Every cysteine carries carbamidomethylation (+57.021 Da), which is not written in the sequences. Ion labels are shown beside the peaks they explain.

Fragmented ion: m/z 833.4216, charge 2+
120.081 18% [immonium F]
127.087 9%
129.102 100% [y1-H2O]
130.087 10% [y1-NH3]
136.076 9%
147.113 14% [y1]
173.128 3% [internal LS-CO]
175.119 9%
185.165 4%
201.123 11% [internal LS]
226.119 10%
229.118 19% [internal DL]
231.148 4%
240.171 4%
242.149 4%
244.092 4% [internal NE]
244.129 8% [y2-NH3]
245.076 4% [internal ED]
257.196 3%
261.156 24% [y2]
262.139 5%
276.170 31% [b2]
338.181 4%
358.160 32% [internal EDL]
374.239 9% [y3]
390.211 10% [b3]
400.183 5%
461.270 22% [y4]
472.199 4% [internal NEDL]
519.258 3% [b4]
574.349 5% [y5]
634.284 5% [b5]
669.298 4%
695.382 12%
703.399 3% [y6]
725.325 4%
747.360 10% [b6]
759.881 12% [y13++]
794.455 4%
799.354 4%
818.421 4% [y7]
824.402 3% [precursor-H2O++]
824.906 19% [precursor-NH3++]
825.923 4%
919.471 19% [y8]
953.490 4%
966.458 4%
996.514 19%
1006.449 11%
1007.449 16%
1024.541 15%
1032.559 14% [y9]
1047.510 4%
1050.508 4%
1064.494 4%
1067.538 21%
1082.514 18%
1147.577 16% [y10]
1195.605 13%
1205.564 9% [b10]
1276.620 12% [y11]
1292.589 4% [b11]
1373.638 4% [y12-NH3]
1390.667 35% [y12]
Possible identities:
- FKNEDLTDELSLNK (prob. 99%)
PTMs: none | Elemental formula: C72H116N18O27 | Explained intensity: 68% | Protein match: Dual specificity protein kinase TTK (TTK, P33981) | Organism: Homo sapiens | Neutral mass: 1664.829 Da | Residues the ladder does not order: none

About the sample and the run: The sample was taken from Homo sapiens. Nuclear extracts pulled down with allele-specific DNA baits, dimethyl labelled or label-free, digested; nanoLC-MS/MS on Q Exactive. Nuclear proteome by FASP and strong anion exchange fractionation, 4 h gradient. Experimental condition: strain: LoVo. The protein sample was treated with trypsin for digestion. Fragmentation was carried out by HCD.